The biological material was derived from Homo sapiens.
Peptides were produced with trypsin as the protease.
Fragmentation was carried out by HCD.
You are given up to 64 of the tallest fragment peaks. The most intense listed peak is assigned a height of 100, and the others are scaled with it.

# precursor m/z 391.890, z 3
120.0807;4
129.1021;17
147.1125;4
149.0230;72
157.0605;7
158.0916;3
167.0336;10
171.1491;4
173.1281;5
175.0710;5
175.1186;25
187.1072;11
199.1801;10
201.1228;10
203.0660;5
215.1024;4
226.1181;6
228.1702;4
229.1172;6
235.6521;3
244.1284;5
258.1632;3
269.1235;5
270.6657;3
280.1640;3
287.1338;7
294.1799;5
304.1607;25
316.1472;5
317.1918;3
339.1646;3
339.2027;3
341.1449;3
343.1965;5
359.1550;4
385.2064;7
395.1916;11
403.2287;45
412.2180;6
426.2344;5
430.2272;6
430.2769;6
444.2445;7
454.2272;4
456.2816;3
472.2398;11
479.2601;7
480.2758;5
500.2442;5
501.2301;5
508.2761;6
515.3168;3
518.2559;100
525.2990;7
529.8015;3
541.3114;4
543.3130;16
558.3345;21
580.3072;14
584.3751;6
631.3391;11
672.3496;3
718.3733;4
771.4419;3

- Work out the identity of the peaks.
  y4 at 518.2559, y3 at 403.2287, y1 at 175.1186, y2 at 304.1607, b5 at 543.3130, internal DV-CO at 187.1072, y5 at 631.3391, internal IS at 201.1228, internal KDIS at 444.2445, b5-H2O at 525.2990, y2-NH3 at 287.1338, internal DI at 229.1172, b3 at 343.1965, internal KD at 244.1284, internal IS-CO at 173.1281, y4-NH3 at 501.2301, y4-H2O at 500.2442, internal DIS at 316.1472, b2 at 228.1702, internal DV at 215.1024, y6 at 718.3733, a5 at 515.3168, y1-NH3 at 158.0916, b4 at 456.2816

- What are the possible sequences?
  VKDISIDVER
Certainty: probable